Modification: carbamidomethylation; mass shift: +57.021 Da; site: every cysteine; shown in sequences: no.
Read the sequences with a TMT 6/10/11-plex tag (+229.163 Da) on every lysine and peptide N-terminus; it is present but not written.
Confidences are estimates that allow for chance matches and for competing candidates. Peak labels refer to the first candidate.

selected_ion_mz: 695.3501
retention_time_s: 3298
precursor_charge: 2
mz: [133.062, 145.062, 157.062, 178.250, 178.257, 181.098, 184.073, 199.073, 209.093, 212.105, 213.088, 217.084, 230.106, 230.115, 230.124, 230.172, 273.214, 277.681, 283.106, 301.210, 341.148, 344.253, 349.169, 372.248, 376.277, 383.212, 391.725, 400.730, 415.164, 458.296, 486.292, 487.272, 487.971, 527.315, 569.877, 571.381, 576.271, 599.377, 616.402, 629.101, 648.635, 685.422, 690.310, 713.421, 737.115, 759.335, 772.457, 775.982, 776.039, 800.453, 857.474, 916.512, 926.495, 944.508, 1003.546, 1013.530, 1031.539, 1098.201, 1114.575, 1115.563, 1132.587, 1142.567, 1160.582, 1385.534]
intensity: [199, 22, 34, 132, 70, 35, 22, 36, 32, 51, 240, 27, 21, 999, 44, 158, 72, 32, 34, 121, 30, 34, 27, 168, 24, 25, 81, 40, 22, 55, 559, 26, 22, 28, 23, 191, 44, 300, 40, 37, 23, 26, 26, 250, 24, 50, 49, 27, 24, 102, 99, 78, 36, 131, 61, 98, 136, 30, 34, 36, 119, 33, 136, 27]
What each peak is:
133.062,y1
230.115,y2
301.210,b1
372.248,b2
486.292,b3
599.377,b4
713.421,b5
800.453,b6
857.474,b7
944.508,b8
1031.539,b9
1160.582,b10
212.105,y2-H2O
213.088,y2-NH3
341.148,y3-H2O
926.495,b8-H2O
1013.530,b9-H2O
1142.567,b10-H2O
273.214,a1
344.253,a2
458.296,a3
571.381,a4
685.422,a5
772.457,a6
916.512,a8
1003.546,a9
1132.587,a10
145.062,internal SG
199.073,internal SE-H2O
217.084,internal SE
230.172,tag ion
First choice: AANINSGSSEPN
Match probability: 0.99
Mods: only the fixed ones
Chemical formula: C53[13C]4H93N16[15N]O23
Monoisotopic mass: 1388.6735 Da
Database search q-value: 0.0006
Source protein: Large ribosomal subunit protein uL11 (rplK, B8G1V0)
Species: Desulfitobacterium hafniense
Termini: one end was not made by the enzyme
Order taken from the database: none

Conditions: Sample origin: Desulfitobacterium hafniense DCB-2. The sample: strain: DCB-2; material: cells; extract: OFF-Gel peptide fraction; fraction: 01. Protease: trypsin. The spectra come from Orbitrap Fusion Lumos, and fragmentation was by HCD.